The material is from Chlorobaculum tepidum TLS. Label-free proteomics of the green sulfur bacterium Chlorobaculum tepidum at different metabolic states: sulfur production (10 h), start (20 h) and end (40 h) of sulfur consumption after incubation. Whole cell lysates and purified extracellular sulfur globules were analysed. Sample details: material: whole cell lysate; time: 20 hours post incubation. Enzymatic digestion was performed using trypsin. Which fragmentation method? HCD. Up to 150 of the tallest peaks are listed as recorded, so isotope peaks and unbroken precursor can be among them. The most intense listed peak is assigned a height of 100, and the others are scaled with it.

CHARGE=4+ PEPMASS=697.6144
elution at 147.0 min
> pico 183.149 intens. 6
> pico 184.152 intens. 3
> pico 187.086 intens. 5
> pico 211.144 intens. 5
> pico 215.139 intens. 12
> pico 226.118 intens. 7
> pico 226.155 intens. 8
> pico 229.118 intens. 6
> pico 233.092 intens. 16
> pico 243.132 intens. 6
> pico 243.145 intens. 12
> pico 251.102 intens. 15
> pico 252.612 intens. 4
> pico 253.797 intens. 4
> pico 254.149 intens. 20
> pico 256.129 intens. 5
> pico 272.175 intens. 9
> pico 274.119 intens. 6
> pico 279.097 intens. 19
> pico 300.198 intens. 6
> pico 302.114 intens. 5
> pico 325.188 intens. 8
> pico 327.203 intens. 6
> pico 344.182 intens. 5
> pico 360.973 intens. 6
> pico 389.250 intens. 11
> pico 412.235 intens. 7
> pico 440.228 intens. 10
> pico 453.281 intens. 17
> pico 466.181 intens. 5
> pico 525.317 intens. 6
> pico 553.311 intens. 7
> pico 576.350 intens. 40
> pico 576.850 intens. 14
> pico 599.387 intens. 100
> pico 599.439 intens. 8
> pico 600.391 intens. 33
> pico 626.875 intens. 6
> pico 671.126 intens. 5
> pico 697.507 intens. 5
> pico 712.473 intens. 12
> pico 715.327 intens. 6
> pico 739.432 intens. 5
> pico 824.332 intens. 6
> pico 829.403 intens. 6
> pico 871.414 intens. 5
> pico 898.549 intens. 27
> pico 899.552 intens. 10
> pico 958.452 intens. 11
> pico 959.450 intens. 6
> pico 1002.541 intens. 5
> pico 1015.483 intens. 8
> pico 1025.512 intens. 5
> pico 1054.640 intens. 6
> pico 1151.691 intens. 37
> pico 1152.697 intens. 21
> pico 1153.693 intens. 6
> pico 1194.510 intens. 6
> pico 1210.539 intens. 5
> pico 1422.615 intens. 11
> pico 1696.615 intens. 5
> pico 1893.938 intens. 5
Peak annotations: y3 (389.250); y5 (599.387); y5++ (300.198); y6 (712.473); y7 (898.549); y9 (1054.640); y10 (1151.691); y10++ (576.350); y11++ (626.875); b2 (279.097); b10 (1194.510); b12 (1422.615); a2 (251.102); internal IP-CO (183.149); internal IP (211.144); internal IT (215.139); internal EV (229.118); internal EI (243.132); internal NK (243.145); internal PGV (254.149); internal TPG (256.129); internal WS (274.119); internal DW (302.114); internal PIN (325.188); internal EIT (344.182); internal PGVW (440.228); internal PINK (453.281); internal PGVWI (553.311); y10++ isotope (576.850); y5 isotope (600.391); y7 isotope (899.552); y10 isotope (1152.697); y10 2nd isotope (1153.693)
Best hit: YDWSGVNKDEVEITPGVWIPINKK
Posterior probability: 0.90
PTMs: none; Formula: C129H195N31O38; Explained intensity: 74%; Cleavages seen: 10 of 23; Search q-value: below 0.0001; Residues whose order the peaks leave open: Y1-D2, W3-E10, V11-E12, G16-V17, P20-I21, N22-K24